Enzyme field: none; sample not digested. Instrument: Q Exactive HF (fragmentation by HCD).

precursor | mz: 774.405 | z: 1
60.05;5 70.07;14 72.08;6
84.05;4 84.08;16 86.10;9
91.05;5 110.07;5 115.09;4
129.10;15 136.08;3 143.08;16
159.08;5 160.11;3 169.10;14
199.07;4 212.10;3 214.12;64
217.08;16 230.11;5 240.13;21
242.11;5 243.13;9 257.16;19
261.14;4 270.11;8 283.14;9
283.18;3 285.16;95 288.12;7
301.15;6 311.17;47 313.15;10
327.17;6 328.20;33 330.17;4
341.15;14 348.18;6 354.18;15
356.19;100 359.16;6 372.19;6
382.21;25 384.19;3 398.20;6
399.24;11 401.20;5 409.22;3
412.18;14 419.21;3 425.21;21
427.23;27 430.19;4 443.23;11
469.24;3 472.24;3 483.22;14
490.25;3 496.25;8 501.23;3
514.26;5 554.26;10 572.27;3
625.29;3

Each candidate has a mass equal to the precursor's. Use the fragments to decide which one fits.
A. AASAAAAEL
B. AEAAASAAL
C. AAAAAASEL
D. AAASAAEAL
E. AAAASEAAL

Best fit: C
Count the b and y ions that match: 7 for A, 2 for B, 10 for C, 6 for D and 7 for E.

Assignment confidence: near certain
Peak annotations: 60.05 is imm(S), 84.05 is imm(E-H2O), 86.10 is imm(L/I), 115.09 is a2, 143.08 is b2, 159.08 is internal AS, 199.07 is internal SE-H2O, 212.10 is internal AAS-H2O, 214.12 is b3, 217.08 is internal SE, 230.11 is internal AAS, 243.13 is y2-H2O, 257.16 is a4, 261.14 is y2, 270.11 is internal ASE-H2O, 285.16 is b4, 288.12 is internal ASE, 301.15 is internal AAAS, 328.20 is a5, 330.17 is y3-H2O, 348.18 is y3, 356.19 is b5, 359.16 is internal AASE, 399.24 is a6, 401.20 is y4-H2O, 409.22 is b6-H2O, 419.21 is y4, 427.23 is b6, 472.24 is y5-H2O, 490.25 is y5, 496.25 is b7-H2O, 514.26 is b7, 625.29 is b8-H2O